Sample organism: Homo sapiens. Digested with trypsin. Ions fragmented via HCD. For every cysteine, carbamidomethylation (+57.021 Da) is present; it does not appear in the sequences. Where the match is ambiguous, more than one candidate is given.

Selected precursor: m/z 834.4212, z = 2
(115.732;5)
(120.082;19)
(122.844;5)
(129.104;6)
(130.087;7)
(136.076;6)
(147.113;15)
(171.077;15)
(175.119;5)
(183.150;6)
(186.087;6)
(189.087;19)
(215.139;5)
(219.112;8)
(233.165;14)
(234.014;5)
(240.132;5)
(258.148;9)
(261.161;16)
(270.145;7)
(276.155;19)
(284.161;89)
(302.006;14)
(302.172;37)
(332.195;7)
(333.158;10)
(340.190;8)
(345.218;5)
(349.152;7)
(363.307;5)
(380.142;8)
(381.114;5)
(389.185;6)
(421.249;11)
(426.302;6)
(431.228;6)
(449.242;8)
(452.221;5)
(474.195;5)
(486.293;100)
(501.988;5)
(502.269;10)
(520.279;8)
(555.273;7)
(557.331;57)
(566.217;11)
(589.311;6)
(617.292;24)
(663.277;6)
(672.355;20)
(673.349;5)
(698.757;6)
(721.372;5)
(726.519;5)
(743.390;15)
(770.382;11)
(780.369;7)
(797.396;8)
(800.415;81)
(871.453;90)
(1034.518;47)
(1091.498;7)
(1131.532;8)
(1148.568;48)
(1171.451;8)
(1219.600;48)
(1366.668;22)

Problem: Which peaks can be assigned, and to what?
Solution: immonium F at 120.082; y1-H2O at 129.104; y1-NH3 at 130.087; immonium Y at 136.076; y1 at 147.113; b2-H2O at 171.077; AN internal at 186.087; b2 at 189.087; TL internal at 215.139; FA internal at 219.112; LF-CO internal at 233.165; y2-H2O at 258.148; LF internal at 261.161; y2 at 276.155; b3-H2O at 284.161; b3 at 302.172; FAN internal at 333.158; PIE internal at 340.190; ANY internal at 349.152; a4 at 421.249; b4-H2O at 431.228; b4 at 449.242; y4 at 486.293; b5-H2O at 502.269; b5 at 520.279; y5 at 557.331; b6-NH3 at 617.292; y6 at 672.355; y7 at 743.390; y8 at 800.415; y9 at 871.453; y10 at 1034.518; y11-NH3 at 1131.532; y11 at 1148.568; y12 at 1219.600; y13 at 1366.668

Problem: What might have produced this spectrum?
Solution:
* STLFANYAGADAPIEK 0.99

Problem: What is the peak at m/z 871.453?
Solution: m/z: 871.453 | Ion: y9 | Description: the last 9 residues (AGADAPIEK), charge 1+

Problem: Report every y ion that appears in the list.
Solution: y1, y2, y4, y5, y6, y7, y8, y9, y10, y11, y12 and y13.

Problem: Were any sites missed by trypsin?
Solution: Zero missed sites.

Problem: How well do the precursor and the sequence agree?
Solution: Calc. m/z 834.4174, error +4.6 ppm.